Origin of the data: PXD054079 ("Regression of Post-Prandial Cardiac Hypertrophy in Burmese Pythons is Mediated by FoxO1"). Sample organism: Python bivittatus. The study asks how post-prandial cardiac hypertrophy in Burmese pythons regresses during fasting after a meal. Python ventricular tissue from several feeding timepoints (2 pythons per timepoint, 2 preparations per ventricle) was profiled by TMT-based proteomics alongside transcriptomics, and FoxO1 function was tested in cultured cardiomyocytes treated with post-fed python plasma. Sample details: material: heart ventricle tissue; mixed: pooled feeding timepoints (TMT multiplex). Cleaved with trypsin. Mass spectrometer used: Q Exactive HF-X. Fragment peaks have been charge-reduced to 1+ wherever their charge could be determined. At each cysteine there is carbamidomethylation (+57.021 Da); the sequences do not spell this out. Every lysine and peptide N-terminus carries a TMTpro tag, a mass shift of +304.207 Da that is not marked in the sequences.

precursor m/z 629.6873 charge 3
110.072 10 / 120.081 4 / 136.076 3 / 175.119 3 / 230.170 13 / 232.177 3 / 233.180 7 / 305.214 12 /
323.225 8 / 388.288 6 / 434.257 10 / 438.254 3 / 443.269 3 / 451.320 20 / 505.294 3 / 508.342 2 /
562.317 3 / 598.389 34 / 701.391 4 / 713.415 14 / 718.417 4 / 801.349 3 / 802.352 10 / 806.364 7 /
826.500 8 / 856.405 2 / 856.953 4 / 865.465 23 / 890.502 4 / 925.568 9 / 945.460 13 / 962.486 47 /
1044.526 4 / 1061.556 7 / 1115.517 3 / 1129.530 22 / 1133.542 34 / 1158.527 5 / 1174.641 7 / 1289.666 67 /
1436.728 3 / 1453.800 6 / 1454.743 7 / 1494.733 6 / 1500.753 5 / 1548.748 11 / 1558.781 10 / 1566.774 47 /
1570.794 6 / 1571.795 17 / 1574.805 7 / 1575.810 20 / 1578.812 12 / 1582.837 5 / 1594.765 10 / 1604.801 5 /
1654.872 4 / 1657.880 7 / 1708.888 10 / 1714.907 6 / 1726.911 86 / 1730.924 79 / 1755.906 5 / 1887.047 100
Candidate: EAGREDVLN(deam)FK (confident)
Mods: deamidation on N9
Chemical formula: C71[13C]14H137N17[15N]4O26
Calculated mass: 1886.0395 Da
Bonds covered: 9 of 10
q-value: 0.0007
Protein match: Transcription factor A, mitochondrial (TFAM, A0A9F2NVR7)
Position in protein: 253-263
Order taken from the database: E5-D6
Fragment matches: 451.32 y1; 598.39 y2; 713.42 y3; 826.50 y4; 925.57 y5; 1453.80 y10; 434.26 b1; 505.29 b2; 562.32 b3; 718.42 b4; 962.49 b6; 1061.56 b7; 1174.64 b8; 1289.67 b9; 1436.73 b10; 701.39 b4-NH3; 945.46 b6-NH3; 1044.53 b7-NH3; 1887.05 parent; 120.08 Imm-F; 305.21 whole tag